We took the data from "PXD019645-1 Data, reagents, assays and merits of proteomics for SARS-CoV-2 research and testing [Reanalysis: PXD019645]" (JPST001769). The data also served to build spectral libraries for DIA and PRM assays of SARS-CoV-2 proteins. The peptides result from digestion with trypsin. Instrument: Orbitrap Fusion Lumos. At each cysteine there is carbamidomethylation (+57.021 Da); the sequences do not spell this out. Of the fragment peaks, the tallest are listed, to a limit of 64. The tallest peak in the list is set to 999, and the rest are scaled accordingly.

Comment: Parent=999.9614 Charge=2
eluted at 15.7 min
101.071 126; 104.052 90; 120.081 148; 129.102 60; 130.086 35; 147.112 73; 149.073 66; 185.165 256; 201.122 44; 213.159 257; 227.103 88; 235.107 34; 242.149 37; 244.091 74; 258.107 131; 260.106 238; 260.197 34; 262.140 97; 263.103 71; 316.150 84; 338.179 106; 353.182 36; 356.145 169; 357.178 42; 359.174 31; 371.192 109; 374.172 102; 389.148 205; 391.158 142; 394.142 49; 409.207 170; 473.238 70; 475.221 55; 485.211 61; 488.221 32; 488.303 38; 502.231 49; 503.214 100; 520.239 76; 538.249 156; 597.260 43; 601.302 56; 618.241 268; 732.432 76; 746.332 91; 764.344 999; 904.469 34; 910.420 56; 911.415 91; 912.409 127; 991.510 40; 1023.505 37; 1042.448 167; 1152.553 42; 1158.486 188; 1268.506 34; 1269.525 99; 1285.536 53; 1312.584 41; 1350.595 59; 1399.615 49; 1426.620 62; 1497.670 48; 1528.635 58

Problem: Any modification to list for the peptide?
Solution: No, none to report.

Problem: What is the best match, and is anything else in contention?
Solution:
  IVMQELQDMFPEEFDK: 0.99

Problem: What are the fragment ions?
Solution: 101.071 (immonium Q); 104.052 (immonium M); 120.081 (immonium F); 129.102 (y1-H2O); 130.086 (y1-NH3); 147.112 (y1); 185.165 (a2); 213.159 (b2); 227.103 (int. PE); 235.107 (int. FD-CO); 242.149 (int. LQ); 244.091 (int. QD); 258.107 (int. QE); 260.106 (int. MQ); 262.140 (y2); 263.103 (int. FD); 353.182 (int. QEL-H2O); 356.145 (int. PEE); 357.178 (int. LQD); 359.174 (int. VMQ); 371.192 (int. QEL); 374.172 (int. FPE); 389.148 (int. MQE); 394.142 (int. DMF); 409.207 (y3); 502.231 (int. MQEL); 503.214 (int. FPEE); 520.239 (y4-H2O); 538.249 (y4); 601.302 (b5); 618.241 (int. PEEFD); 746.332 (y6-H2O); 764.344 (y6); 911.415 (y7); 1042.448 (y8); 1268.506 (y10-NH3); 1285.536 (y10)

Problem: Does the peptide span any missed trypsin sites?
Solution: There are none.

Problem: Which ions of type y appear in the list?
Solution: y1, y2, y3, y4, y6, y7, y8 and y10.

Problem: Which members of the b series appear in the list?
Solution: b2 and b5.

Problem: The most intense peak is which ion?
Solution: The peak at m/z 764.344 is y6: the last 6 residues (PEEFDK), charge 1+.